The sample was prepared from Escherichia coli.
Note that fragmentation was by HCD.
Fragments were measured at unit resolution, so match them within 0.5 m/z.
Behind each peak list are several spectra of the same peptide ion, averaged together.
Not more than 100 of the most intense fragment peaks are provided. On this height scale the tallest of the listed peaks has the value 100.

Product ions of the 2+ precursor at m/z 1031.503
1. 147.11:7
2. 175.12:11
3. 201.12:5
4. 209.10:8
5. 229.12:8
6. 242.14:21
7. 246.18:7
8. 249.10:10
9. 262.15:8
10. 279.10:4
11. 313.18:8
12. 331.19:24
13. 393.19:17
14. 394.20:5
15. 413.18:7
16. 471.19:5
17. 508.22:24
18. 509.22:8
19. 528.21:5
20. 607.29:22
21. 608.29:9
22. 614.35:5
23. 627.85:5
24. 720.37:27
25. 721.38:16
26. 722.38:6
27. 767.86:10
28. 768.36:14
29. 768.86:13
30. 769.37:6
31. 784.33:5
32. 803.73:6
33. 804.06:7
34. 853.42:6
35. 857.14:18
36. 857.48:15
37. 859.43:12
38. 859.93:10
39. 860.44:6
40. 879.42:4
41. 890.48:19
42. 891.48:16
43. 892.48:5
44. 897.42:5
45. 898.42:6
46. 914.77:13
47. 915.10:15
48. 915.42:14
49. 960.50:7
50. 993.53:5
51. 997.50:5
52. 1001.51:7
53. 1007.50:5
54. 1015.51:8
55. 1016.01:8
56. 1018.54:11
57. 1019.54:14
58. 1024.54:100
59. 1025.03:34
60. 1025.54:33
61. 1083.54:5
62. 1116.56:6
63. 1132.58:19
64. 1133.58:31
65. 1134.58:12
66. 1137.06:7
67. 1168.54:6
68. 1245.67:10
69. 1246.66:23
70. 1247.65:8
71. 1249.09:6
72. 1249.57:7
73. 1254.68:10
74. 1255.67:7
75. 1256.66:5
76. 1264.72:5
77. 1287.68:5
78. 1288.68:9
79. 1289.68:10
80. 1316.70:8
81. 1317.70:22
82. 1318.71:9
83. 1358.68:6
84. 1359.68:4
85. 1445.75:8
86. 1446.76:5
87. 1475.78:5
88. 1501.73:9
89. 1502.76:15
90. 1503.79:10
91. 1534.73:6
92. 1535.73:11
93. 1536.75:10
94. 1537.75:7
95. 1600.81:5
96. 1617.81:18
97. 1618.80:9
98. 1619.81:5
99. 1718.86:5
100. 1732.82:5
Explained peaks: 175.12: y1; 262.15: y2; 413.18: b6-H2O; 528.21: b7-NH3; 784.33: b10-NH3; 897.42: b11-NH3; 1732.82: y16
Peptide: GGGTGTNGQALNQGIIVDM(+15.99)SR (prob. 60%) / VLVLYYSM(+15.99)YGHIETMAR (prob. 5%)
The evidence is split between these peptides.